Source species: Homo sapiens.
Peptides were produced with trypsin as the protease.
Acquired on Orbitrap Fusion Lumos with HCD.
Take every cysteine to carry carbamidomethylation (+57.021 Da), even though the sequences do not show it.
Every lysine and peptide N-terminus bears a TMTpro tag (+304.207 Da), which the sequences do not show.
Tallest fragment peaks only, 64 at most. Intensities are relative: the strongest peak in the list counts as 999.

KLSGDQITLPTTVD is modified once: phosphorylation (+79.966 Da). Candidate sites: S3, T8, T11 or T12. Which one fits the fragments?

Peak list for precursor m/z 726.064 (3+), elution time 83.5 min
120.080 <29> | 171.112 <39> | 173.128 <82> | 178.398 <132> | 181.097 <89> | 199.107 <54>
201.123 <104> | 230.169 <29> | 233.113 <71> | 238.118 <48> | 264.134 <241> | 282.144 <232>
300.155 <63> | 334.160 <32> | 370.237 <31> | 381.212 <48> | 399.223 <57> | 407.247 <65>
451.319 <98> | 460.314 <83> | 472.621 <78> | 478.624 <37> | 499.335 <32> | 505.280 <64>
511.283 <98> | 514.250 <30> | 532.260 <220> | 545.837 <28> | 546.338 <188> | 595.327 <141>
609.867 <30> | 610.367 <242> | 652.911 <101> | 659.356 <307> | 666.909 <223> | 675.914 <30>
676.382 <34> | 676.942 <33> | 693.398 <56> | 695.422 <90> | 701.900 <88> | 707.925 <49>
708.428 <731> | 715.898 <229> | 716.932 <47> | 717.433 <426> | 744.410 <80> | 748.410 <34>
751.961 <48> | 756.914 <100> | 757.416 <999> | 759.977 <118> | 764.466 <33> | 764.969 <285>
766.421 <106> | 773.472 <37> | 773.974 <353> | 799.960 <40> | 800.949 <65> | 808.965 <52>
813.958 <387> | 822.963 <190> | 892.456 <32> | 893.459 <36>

It is S3, and not T8, that fits b5^2 at 595.327, b6^2 at 659.356 and b7^2 at 715.898. It is S3, and not T11, that fits y5 at 532.260, b6^2 at 659.356 and b7^2 at 715.898. What is seen for y5 at 532.260, b6^2 at 659.356 and b7^2 at 715.898 fits S3 and does not fit T12. The modification sits at S3, so the peptide is KLS[+79.9663]GDQITLPTTVD.

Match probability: 99%
Identified fragments: int PT-CO at 171.112, int TV-CO at 173.128, int PT-H2O at 181.097, int PT at 199.107, int TV at 201.123, y2 at 233.113, int PTT-H2O at 282.144, int PTT at 300.155, y3 at 334.160, int PTTV at 399.223, b3-H3PO4^2 at 460.314, y5-H2O at 514.250, y5 at 532.260, b5-H3PO4^2 at 546.338, b5^2 at 595.327, b6-H3PO4^2 at 610.367, b6^2 at 659.356, b7-H3PO4^2 at 666.909, prec-H3PO4^3 at 693.398, b7^2 at 715.898, b8-H3PO4^2 at 717.433, b8-H2O^2 at 757.416, b8^2 at 766.421, b9-H3PO4^2 at 773.974, b9-H2O^2 at 813.958, b9^2 at 822.963